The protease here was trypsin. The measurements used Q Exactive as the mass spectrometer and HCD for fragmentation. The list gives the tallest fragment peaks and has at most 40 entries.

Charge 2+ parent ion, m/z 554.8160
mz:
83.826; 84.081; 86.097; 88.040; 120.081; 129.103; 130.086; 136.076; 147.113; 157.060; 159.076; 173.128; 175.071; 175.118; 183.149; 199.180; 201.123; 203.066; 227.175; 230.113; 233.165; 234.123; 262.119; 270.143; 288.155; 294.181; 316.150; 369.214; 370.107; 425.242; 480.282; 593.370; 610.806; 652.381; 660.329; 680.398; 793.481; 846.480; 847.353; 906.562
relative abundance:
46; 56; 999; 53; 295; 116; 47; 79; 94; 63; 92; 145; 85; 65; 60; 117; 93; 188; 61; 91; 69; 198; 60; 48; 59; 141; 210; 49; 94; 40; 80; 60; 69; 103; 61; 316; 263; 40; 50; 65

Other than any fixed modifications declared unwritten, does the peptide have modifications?
No, there is none to report.

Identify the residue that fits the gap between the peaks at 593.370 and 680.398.
Subtraction gives 87.028, which matches the residue mass of serine (S) (87.032).

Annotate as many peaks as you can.
147.113	y1
294.181	y2
480.282	y4
593.370	y5
680.398	y6
793.481	y7
906.562	y8
203.066	b2
316.150	b3
129.103	y1-H2O
130.086	y1-NH3
175.071	a2
288.155	a3
173.128	internal LS-CO
199.180	internal IL-CO
201.123	internal LS
227.175	internal IL
84.081	imm K-NH3
86.097	imm L/I
88.040	imm D
120.081	imm F

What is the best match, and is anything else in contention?
* SDILSISVFK (prob. 99%)

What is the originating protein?
Angio-associated migratory cell protein (PSYICH_LOCUS14293, A0A9P0D415), residues 348 to 357.

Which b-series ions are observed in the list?
b2 and b3.